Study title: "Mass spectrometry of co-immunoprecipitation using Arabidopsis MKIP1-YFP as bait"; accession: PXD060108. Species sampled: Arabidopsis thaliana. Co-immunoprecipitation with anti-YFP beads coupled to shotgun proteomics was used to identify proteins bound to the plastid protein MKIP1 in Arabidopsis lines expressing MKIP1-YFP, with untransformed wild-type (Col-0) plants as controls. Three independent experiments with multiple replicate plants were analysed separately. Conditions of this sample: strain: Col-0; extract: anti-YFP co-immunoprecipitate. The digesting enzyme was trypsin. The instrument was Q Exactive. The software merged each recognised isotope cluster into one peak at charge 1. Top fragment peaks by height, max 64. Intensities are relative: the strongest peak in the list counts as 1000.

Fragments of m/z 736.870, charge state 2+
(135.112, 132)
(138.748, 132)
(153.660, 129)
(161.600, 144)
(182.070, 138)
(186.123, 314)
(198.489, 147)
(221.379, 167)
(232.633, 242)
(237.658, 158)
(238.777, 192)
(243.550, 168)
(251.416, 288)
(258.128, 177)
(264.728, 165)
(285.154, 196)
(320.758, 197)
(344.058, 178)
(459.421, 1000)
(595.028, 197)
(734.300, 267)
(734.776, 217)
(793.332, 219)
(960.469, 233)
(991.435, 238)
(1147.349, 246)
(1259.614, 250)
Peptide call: NVAEVIINDNSER
How sure: fairly confident
Other contenders: none
Chemical formula: C60H101N19O24; Explained intensity: 21%; Residues the ladder does not order: N1-V2, E4-V5, N8-R13
Peak assignments:
y6: 734.300
y8 +II: 960.469
y11 +AEV: 1259.614
b3 +NVA: 285.154
a2: 186.123